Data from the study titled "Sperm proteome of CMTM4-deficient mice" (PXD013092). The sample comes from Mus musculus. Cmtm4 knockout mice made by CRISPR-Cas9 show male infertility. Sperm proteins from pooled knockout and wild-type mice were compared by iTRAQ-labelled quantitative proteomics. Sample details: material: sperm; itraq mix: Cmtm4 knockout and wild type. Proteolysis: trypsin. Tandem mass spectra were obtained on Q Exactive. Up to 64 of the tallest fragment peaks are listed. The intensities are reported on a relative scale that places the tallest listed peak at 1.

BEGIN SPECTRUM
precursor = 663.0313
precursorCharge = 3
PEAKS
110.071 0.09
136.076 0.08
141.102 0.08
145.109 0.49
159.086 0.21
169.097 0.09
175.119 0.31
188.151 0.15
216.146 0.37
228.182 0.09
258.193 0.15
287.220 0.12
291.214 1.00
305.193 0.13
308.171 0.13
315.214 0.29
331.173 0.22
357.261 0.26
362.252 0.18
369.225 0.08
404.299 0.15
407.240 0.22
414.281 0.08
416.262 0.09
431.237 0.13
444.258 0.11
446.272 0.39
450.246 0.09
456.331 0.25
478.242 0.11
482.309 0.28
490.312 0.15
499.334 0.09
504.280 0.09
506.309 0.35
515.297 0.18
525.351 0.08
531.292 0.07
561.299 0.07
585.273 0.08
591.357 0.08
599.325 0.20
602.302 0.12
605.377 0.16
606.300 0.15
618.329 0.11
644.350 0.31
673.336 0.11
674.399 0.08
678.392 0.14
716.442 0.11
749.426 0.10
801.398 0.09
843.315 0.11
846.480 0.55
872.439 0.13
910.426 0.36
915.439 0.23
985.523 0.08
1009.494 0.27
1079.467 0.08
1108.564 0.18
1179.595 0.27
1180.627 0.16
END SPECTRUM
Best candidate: (+144.10)-DGR(+0.98)GAAQNIIPASTGAAK(+144.10) (prob. 0.80)
Neutral mass: 1986.072 Da
Explained peaks: 291.214 -> y1; 846.480 -> y8; 145.109 -> tag ion; 915.439 -> b8; 362.252 -> y2; 490.312 -> y4; 678.392 -> y6; 602.302 -> b5; 673.336 -> b6; 749.426 -> y7; 801.398 -> b7; 416.262 -> y3-NH3; 585.273 -> b5-NH3; 591.357 -> y5